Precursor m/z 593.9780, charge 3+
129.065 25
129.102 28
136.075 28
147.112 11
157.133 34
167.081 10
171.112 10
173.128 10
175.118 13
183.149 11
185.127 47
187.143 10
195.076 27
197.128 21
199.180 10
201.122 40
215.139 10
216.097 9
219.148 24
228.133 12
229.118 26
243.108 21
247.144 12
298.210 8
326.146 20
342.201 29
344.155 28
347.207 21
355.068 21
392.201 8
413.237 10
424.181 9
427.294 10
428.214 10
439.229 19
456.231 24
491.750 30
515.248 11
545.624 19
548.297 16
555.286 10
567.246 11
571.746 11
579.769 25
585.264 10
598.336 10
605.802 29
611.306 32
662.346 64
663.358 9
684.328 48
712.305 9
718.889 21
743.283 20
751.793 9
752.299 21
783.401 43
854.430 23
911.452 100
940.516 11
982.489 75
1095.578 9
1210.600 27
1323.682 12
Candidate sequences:
* AGNTLLDIAGAVEDH(+57.02)VK | 60%
* AGNTLLDIAGAVED(+57.02)HVK | 10%
The peaks do not settle the modification site.
Neutral mass: 1778.912 Da
Labelled peaks under the best match: 911.45 y(8); 982.49 y(9); 662.35 y(12) 2+; 684.33 y(5); 185.13 int. IA; 783.40 y(6); 201.12 int. LD-CO; 157.13 int. IA-CO; 491.75 y(9) 2+; 605.80 y(11) 2+; 342.20 int. LLD; 129.10 y(1)-H2O; 344.16 b(4); 1210.60 y(11); 229.12 int. LD; 129.07 b(2); 456.23 y(8) 2+; 854.43 y(7); 243.11 b(3); 197.13 int. TL-H2O; 718.89 y(13) 2+; 326.15 b(4)-H2O; 439.23 b(5)-H2O; 1323.68 y(12); 228.13 int. GAV; 147.11 y(1); 187.14 int. TL-CO; 215.14 int. TL; 413.24 int. LDIA; 171.11 int. AV; 555.29 y(4); 1095.58 y(10); 216.10 int. NT; 392.20 y(6) 2+

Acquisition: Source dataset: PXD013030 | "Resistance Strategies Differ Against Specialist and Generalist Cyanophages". Recorded for this sample: organism: Synechococcus; treatment: cyanophage infection. Proteolysis was carried out with trypsin. Fragment spectra were generated by HCD and measured on Q Exactive.